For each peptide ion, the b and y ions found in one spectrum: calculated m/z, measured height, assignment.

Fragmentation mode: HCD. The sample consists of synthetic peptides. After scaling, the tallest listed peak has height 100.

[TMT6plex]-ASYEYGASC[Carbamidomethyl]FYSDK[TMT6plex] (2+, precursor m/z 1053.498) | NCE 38
301.2073	42	b(1)
376.2757	100	y(1)
388.2393	46	b(2)
491.3027	16	y(2)
551.3027	26	b(3)
578.3347	30	y(3)
680.3453	62	b(4)
741.3980	17	y(4)
843.4086	18	b(5)
888.4664	11	y(5)
900.4301	23	b(6)
971.4672	15	b(7)
1048.4971	7	y(6)
1058.4993	7	b(8)
1135.5292	9	y(7)
1206.5663	3	y(8)
1218.5299	6	b(9)
1263.5876	9	y(9)
1365.5983	3	b(10)
1426.6510	4	y(10)
1528.6616	1	b(11)
1555.6936	2	y(11)

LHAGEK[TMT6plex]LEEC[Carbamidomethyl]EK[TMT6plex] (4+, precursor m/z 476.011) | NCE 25
251.1503	24	b(2)
253.1628	1	y(2)++
254.6293	1	b(5)++
322.1874	8	b(3)
326.8693	2	b(7)+++
333.1781	28	y(3)++
369.8835	2	b(8)+++
376.2757	100	y(1)
379.2088	1	b(4)
397.6994	3	y(4)++
412.8977	5	b(9)+++
433.2583	57	b(6)++
465.2635	3	y(7)+++
466.2412	3	b(10)+++
489.8003	77	b(7)++
505.3183	85	y(2)
508.2514	4	b(5)
509.2555	3	b(11)+++
554.3217	84	b(8)++
618.8429	83	b(9)++
665.3490	37	y(3)
698.8583	16	b(10)++
794.3916	8	y(4)
923.4341	1	y(5)

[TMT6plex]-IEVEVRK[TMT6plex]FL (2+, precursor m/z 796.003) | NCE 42
343.2543	66	b(1)
446.3025	17	y(5)++
472.2969	100	b(2)
478.2923	10	b(6)++
560.3580	19	y(7)++
571.3653	39	b(3)
624.8793	3	y(8)++
636.4282	41	y(3)
656.9213	6	b(7)++
700.4079	69	b(4)
730.4555	5	b(8)++
792.5293	9	y(4)
799.4763	24	b(5)
891.5977	43	y(5)
955.5774	16	b(6)
1020.6403	6	y(6)
1119.7087	19	y(7)
1248.7513	27	y(8)